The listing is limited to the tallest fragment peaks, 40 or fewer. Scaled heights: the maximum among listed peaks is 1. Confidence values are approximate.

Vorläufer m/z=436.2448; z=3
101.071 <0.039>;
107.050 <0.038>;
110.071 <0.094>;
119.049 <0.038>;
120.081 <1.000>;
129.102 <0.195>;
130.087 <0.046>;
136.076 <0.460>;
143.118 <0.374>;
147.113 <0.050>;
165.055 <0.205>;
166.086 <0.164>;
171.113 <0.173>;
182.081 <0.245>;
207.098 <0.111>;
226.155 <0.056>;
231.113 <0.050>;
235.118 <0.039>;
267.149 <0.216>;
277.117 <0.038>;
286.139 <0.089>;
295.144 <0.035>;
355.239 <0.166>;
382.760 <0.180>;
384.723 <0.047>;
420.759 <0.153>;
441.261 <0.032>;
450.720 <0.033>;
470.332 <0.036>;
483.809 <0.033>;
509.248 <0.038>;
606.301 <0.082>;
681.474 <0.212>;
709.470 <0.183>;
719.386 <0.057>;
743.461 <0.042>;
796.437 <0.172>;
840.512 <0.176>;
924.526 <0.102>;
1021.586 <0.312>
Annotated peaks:
136.076,imm(Y)
143.118,a2
1021.586,y8
182.081,y1
709.470,internal-PKTRLL
171.113,b2
796.437,y6
924.526,y7
286.139,b3
384.723,b7^2+
441.261,b8^2+
Likeliest peptide: AVDPKTRLLMY
How sure: 99%
PTMs: none
Formula: C59H99N15O16S
Calculated monoisotopic mass: 1305.7115 Da
Bond coverage: 7 of 10
Organism: Homo sapiens
Observed mass: 1305.713 Da
Residues whose order the peaks leave open: A1-V2, T6-R7, L9-M10

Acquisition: Sample: Homo sapiens. Sample conditions: extract: MHC class I immunoprecipitated peptides. Proteolytic digestion was not part of the sample preparation. Analysis was carried out on orbitrap.